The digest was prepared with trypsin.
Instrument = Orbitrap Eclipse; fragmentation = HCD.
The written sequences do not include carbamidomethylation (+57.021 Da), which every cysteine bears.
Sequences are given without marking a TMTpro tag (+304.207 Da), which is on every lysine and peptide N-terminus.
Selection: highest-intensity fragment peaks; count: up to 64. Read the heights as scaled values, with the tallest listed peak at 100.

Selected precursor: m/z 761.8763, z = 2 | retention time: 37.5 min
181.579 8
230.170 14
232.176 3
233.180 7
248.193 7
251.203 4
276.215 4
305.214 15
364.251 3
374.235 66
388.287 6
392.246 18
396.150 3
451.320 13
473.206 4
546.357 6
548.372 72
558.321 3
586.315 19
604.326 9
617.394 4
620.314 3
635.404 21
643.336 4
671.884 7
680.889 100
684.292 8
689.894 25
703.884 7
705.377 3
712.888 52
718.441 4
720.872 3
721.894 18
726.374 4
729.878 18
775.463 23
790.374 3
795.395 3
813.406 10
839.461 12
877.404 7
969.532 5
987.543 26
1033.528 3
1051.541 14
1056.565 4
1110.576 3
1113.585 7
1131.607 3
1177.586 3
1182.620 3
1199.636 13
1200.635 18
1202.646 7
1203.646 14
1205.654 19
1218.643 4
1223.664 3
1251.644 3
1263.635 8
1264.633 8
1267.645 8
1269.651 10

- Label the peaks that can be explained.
  451.320: y1; 548.372: y2; 635.404: y3; 839.461: y5; 1051.541: y7; 684.292: b3; 617.394: y3-H2O; 718.441: y4-CH4SO; 775.463: y5-CH4SO; 987.543: y7-CH4SO; 1033.528: y7-H2O; 586.315: b3-H3PO4; 643.336: b4-H3PO4; 790.374: b5-H3PO4; 877.404: b6-H3PO4; 712.888: precursor-H3PO4++; 729.878: precursor-CH4SO++; 305.214: intact tag

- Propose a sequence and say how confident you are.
  S(ph)PDGM(ox)SPK
Match confidence: confident

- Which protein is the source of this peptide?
  Unconventional myosin-IXb (Myo9b, Q9QY06), residues 1101 to 1108.

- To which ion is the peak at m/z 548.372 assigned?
  m/z 548.372 represents y2, namely the last 2 residues (PK), charge 1+.